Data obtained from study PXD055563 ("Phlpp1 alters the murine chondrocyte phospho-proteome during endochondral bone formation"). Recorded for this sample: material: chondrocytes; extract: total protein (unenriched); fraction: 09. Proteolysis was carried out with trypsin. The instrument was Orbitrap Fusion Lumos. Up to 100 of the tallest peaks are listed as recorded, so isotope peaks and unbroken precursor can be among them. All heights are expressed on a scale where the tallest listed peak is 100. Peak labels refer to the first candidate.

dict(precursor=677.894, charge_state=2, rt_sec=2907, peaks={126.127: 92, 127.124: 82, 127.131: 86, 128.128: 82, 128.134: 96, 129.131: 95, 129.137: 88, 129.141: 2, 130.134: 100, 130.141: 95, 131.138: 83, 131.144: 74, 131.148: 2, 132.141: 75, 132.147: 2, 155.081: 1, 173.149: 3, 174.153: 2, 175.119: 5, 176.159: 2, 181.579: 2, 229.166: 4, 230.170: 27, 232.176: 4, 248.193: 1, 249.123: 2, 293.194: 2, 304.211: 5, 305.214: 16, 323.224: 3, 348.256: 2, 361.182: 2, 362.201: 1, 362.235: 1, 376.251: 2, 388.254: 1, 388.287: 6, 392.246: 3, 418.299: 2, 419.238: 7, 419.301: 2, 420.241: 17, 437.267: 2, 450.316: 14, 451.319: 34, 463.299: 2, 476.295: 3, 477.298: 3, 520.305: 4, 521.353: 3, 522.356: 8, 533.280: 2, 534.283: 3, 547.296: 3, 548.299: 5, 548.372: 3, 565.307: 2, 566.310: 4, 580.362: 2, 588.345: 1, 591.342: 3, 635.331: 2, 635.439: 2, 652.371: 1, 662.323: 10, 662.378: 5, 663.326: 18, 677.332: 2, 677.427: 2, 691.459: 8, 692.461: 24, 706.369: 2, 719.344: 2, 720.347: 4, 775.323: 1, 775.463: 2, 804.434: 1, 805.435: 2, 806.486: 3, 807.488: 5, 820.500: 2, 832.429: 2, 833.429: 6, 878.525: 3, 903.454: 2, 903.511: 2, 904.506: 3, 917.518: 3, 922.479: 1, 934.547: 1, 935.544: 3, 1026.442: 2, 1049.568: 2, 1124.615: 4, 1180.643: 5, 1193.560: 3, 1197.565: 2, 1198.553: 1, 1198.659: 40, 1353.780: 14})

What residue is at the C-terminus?
K, lysine.

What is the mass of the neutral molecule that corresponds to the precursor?
In daltons, 1353.773, from (m/z − 1.00728) × 2.

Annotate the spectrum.
y1 +K[TMTpro]: 451.319
y2 +A: 522.356
y3 +L: 635.439
y4 +G: 692.461
y5 +N[Deamidated]: 807.488
y6 +Q: 935.544
b1 +[TMTpro]-D: 420.241
b2 +Q: 548.299
b3 +N[Deamidated]: 663.326
b4 +G: 720.347
b5 +L: 833.429
a1: 392.246
a2: 520.305
a3: 635.331
a5: 805.435
whole tag: 305.214
reporter: 126.127
reporter: 127.124
reporter: 127.131
reporter: 128.128
reporter: 128.134
reporter: 129.131
reporter: 129.137
reporter: 129.141
reporter: 130.134
reporter: 130.141
reporter: 131.138
reporter: 131.144
reporter: 131.148
reporter: 132.141
reporter: 132.147

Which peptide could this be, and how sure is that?
[TMTpro]-DQN[Deamidated]GLAK[TMTpro]
Reliability: 0.99
Close rivals: none close

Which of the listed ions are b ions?
b1, b2, b3, b4 and b5.

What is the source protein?
Heterogeneous nuclear ribonucleoprotein A0 (Hnrnpa0, Q9CX86), residues 209 to 215.

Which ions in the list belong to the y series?
y1, y2, y3, y4, y5 and y6.